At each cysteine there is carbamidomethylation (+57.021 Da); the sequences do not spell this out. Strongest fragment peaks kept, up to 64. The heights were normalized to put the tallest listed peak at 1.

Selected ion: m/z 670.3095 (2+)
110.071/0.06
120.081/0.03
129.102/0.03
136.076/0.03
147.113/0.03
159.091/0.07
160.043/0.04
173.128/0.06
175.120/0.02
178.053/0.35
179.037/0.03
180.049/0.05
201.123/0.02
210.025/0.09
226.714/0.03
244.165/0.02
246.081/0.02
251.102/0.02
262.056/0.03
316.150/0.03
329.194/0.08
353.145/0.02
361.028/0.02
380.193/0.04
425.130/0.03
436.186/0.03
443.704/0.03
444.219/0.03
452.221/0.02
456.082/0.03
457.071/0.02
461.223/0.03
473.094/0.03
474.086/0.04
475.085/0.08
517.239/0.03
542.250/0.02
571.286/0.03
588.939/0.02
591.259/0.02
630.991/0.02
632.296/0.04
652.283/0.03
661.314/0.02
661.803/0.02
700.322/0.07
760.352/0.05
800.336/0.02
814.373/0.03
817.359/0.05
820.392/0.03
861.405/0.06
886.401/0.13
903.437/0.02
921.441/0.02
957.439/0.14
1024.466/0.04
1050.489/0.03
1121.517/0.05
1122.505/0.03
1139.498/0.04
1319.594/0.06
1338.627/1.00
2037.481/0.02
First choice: SLDYTQTSDPGR
Confidence: fairly high
Formula: C55H86N16O23 | Monoisotopic mass: 1338.6052 Da | Precursor error: -0.5 ppm | Explained intensity: 15% | Backbone bonds with an ion: 8 of 11 | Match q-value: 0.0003 | From protein: Regulator of microtubule dynamics protein 3 (RMDN3, Q96TC7) | Protein positions: 50-61 | Protein's organism: Homo sapiens | Precursor neutral mass: 1338.604 Da | Residues whose order the peaks leave open: S1-L2, T7-S8, P10-G11
Peak labels: {"329.194": "y3", "173.128": "a2", "861.405": "y8", "760.352": "y7", "1139.498": "y10", "632.296": "y6", "1024.466": "y9", "316.150": "b3", "136.076": "Imm-Y", "444.219": "y4", "201.123": "b2", "661.803": "parent-NH3 2+", "175.120": "y1", "661.314": "parent-H2O 2+"}

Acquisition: The analysed material came from Homo sapiens. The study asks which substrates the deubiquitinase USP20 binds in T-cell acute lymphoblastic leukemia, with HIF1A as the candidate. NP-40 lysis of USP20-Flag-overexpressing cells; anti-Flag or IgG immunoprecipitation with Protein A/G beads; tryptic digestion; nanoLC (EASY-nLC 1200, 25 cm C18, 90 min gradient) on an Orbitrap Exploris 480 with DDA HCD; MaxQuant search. Sample details: material: cell lysate immunoprecipitate; genotype: USP20-Flag overexpression; treatment: anti-Flag (USP20-Flag) pull-down. Peptides were produced with trypsin as the protease. MS used: Orbitrap Exploris 480. Charge deconvolution was applied to those fragments whose charge was readable.